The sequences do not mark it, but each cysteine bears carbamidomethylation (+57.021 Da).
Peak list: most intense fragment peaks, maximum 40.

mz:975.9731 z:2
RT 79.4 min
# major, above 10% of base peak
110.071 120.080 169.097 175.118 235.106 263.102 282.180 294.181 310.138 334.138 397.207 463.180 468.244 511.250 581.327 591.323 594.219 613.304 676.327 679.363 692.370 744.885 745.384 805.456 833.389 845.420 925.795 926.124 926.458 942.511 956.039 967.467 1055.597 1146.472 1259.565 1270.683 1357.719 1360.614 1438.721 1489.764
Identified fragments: 175.12 y1 +R | 591.32 y5 | 692.37 y6 +T | 805.46 y7 +L | 942.51 y8 +H | 1055.60 y9 +L | 1270.68 y11 +SQ | 1357.72 y12 +S | 679.36 y12 2+ | 744.89 y13 2+ +M | 263.10 b2 +DF | 334.14 b3 +A | 463.18 b4 +E | 594.22 b5 +M | 1146.47 b10 | 1259.57 b11 +L | 1360.61 b12 +T | 235.11 a2 | 110.07 imm. H | 120.08 imm. F | 745.38 y13 2+ iso1
Best match: DFAEMSSQLHLTPFTAR
Confidence: 0.99
Calculated mass: 1949.9305 Da
Error: +0.6 ppm
Matched intensity: 56%
Protein match: Apoptosis regulator Bcl-2 (BCL2, P10415)
Protein positions: 111-127
Order taken from the database: D1-F2, S7-Q8, P13-A16

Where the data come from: The sample analysed here came from Homo sapiens. Sample details: extract: whole proteome; method: triplex SILAC (light/medium/heavy), basic reversed-phase fractionation, Q Exactive; silac mix: light lenalidomide 1 uM, medium lenalidomide 10 uM, heavy DMSO; fraction: 19. Proteins were proteolysed with trypsin. The fragmentation method was HCD.